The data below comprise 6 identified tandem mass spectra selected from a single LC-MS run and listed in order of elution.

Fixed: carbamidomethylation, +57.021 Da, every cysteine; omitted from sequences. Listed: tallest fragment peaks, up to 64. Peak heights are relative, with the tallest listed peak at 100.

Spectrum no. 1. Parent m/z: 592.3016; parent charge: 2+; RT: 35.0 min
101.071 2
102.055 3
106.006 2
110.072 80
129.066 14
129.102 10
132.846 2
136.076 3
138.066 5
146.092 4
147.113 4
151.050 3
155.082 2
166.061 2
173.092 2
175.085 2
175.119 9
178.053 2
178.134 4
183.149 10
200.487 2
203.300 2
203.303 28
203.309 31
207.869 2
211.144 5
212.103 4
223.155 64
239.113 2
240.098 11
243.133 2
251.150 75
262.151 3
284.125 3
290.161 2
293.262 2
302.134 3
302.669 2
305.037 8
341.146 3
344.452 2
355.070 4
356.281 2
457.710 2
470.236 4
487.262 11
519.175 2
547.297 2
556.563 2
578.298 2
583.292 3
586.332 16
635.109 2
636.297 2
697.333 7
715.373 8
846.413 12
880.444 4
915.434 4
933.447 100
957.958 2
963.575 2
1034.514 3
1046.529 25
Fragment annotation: {"y1 +R": 175.119, "y2 +S": 262.151, "y4 +PQ": 487.262, "y5 +V": 586.332, "y6 +E": 715.373, "y7 +M": 846.413, "y8 +S": 933.447, "y9 +L": 1046.529, "b2 +HL": 251.150, "b6": 697.333, "y4-NH3": 470.236, "y8-H2O": 915.434, "a2": 223.155, "parent-H2O 2+": 583.292, "Imm-Q": 101.071, "Imm-E": 102.055, "Imm-H": 110.072}
Best candidate: HLSMEVPQSR (secure, 99%)

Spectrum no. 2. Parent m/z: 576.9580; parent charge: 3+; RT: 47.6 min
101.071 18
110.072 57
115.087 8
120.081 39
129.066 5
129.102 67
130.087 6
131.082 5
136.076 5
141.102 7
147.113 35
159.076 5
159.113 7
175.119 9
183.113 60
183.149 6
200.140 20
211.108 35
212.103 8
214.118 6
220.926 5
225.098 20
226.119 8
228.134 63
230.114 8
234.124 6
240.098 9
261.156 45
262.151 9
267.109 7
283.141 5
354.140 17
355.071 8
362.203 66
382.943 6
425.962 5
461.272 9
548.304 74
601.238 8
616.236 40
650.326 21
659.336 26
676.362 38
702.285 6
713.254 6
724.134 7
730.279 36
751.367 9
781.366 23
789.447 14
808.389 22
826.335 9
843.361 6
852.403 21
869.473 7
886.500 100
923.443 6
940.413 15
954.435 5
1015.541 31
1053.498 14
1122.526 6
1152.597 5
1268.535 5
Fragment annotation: {"y1 +K": 147.113, "y2 +N": 261.156, "y2 2+": 131.082, "y3 +T": 362.203, "y4 +V": 461.272, "y5 +S": 548.304, "y6 +Q": 676.362, "y7 +L": 789.447, "y8 +P": 886.500, "y9 +E": 1015.541, "y10 +H": 1152.597, "y13 2+ +FDS": 751.367, "y14 2+ +N": 808.389, "b2 +IN": 228.134, "b7": 843.361, "b8 +P": 940.413, "b9 +L": 1053.498, "y1-H2O": 129.102, "y1-NH3": 130.087, "y6-NH3": 659.336, "y8-NH3": 869.473, "b2-NH3": 211.108, "b7-NH3": 826.335, "a2": 200.140, "internal-SH": 225.098, "internal-HE": 267.109, "internal-SHE": 354.140, "Imm-Q": 101.071, "Imm-H": 110.072, "Imm-F": 120.081}
Best candidate: INFDSHEPLQSVTNK (secure, 99%)

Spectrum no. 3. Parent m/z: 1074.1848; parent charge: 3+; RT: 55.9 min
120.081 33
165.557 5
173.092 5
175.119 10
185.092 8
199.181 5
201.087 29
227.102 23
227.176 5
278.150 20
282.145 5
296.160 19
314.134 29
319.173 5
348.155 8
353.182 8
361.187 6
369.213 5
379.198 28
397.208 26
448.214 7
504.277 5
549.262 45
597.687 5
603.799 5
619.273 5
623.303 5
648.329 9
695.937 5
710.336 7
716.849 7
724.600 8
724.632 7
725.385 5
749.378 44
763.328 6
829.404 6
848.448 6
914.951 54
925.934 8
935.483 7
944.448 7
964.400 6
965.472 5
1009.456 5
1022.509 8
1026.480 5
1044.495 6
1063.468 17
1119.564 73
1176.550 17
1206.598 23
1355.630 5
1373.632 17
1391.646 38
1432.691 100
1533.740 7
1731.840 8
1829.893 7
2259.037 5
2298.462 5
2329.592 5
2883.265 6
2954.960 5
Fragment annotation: {"y1 +R": 175.119, "y3 +GS": 319.173, "y4 +E": 448.214, "y5 +T": 549.262, "y6 +V": 648.329, "y7 +T": 749.378, "y8 +V": 848.448, "y9 +S": 935.483, "y10 +S": 1022.509, "y11 +P": 1119.564, "y12 +S": 1206.598, "y12 2+": 603.799, "y14 +PE": 1432.691, "y14 2+": 716.849, "y15 +T": 1533.740, "y17 +PT": 1731.840, "y18 2+ +P": 914.951, "y19 2+ +T": 965.472, "b2 +AE": 201.087, "b3 +F": 348.155, "b6 +PSS": 619.273, "b8 +GS": 763.328, "b10 +NS": 964.400, "b11 +V": 1063.468, "b12 +L": 1176.550, "b14 +NT": 1391.646, "b14-H2O": 1373.632, "a2": 173.092, "internal-PS": 185.092, "internal-PE": 227.102, "internal-TPP-H2O": 278.150, "internal-TPP": 296.160, "internal-PES": 314.134, "internal-TPPT": 397.208, "internal-PPTTPE": 623.303, "Imm-F": 120.081}
Best candidate: AEFPSSGSNSVLNTPPTTPESPSSVTVTEGSR at M+1 (probable, 90%)

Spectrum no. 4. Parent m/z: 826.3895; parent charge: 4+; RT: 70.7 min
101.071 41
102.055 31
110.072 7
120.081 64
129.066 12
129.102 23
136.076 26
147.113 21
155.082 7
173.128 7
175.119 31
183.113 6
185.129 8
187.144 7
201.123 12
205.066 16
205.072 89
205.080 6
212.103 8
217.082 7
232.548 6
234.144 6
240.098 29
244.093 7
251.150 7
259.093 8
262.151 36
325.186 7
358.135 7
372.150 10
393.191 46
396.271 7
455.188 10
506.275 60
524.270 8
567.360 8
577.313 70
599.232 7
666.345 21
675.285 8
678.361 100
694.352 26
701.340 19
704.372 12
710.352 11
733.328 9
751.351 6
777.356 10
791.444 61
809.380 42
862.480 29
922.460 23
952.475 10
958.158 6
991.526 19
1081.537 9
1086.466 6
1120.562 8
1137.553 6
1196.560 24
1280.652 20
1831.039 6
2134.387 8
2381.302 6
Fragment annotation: {"y1 +R": 175.119, "y2 +S": 262.151, "y3 +M": 393.191, "y4 +L": 506.275, "y5 +A": 577.313, "y6 +T": 678.361, "y7 +L": 791.444, "y8 +A": 862.480, "y9 +E": 991.526, "y10 +E": 1120.562, "b2 +LH": 251.150, "b6": 694.352, "b7 +D": 809.380, "b8 +L": 922.460, "b11 +GSA": 1137.553, "internal-AG": 129.066, "internal-AL": 185.129, "internal-SE": 217.082, "internal-EE": 259.093, "internal-QGDG": 358.135, "internal-AQGD": 372.150, "Imm-Q": 101.071, "Imm-E": 102.055, "Imm-H": 110.072}
Best candidate: LHSQEVDLGSAQGDGLMAGNDSEEALTALMSR (probable, 90%)

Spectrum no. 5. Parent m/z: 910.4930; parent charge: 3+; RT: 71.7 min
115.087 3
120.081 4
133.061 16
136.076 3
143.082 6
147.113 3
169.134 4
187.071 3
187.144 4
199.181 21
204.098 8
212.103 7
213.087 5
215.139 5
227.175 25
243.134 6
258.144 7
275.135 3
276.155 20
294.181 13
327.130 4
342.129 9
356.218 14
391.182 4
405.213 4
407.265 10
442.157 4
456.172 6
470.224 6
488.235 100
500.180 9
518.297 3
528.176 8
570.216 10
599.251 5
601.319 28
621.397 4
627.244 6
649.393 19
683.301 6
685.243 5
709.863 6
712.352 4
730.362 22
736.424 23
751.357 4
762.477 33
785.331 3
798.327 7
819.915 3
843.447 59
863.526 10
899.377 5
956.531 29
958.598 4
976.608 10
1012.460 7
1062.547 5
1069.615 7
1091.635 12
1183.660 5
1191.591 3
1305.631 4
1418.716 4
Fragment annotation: {"y1 +K": 147.113, "y2 +E": 276.155, "y3 +D": 391.182, "y4 +P": 488.235, "y5 +I": 601.319, "y6 +E": 730.362, "y7 +L": 843.447, "y8 +I": 956.531, "y9 +L": 1069.615, "y10 +N": 1183.660, "y14 2+": 819.915, "b2 +LL": 227.175, "b3 +E": 356.218, "b6 +PPV": 649.393, "b7 +L": 762.477, "b8 +T": 863.526, "b9 +L": 976.608, "b10 +D": 1091.635, "y2-H2O": 258.144, "y4-H2O": 470.224, "y6-H2O": 712.352, "b9-H2O": 958.598, "a2": 199.181, "a6": 621.397, "internal-LT-CO": 187.144, "internal-PN": 212.103, "internal-DP": 213.087, "internal-LT": 215.139, "internal-LE": 243.134, "internal-PPV": 294.181, "internal-DPN": 327.130, "internal-PDE": 342.129, "internal-PPVL": 407.265, "internal-DPND": 442.157, "internal-PNDE": 456.172, "internal-PNDEN": 570.216, "internal-PNDENL": 683.301}
Best candidate: LLEPPVLTLDPNDENLILEIPDEK (secure, 99%)

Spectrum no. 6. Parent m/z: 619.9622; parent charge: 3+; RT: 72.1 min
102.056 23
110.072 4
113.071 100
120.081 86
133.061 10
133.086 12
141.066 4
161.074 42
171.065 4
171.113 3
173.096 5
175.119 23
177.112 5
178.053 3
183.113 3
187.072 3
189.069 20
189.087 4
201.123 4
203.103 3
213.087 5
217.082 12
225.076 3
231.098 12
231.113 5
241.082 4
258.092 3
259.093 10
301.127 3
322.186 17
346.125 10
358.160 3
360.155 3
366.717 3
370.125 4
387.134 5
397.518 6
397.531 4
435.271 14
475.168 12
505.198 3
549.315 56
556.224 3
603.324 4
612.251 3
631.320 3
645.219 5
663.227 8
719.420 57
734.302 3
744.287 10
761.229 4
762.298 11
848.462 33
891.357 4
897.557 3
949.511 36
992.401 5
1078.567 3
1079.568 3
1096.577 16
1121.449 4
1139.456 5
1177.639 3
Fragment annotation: {"y1 +R": 175.119, "y2 +F": 322.186, "y3 +L": 435.271, "y4 +N": 549.315, "y6 +VA": 719.420, "y7 +E": 848.462, "y8 +T": 949.511, "y9 +F": 1096.577, "b2 +GM": 189.069, "b6": 663.227, "b7 +V": 762.298, "b10 +FTE": 1139.456, "y5-NH3": 603.324, "y9-H2O": 1078.567, "y10-H2O": 1177.639, "b3-H2O": 258.092, "b4-H2O": 387.134, "b6-H2O": 645.219, "b7-H2O": 744.287, "b8-H2O": 891.357, "b9-H2O": 992.401, "b10-H2O": 1121.449, "a2": 161.074, "a7": 734.302, "internal-VA": 171.113, "internal-SE-CO": 189.087, "internal-TE-CO": 203.103, "internal-TE-H2O": 213.087, "internal-SE": 217.082, "internal-TE": 231.098, "internal-EE-H2O": 241.082, "internal-EE": 259.093, "internal-SEE": 346.125, "internal-EEV": 358.160, "internal-SEEE": 475.168, "Imm-E": 102.056, "Imm-F": 120.081, "y9-H2O 13C": 1079.568}
Best candidate: GMSEEEVFTEVANLFR (secure, 99%)

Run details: In terms of species, the sample is from Homo sapiens. Sample conditions: strain: U2OS; material: cells; method: Q Exactive HF; fraction: F2. The digesting enzyme was trypsin. Fragmentation = HCD.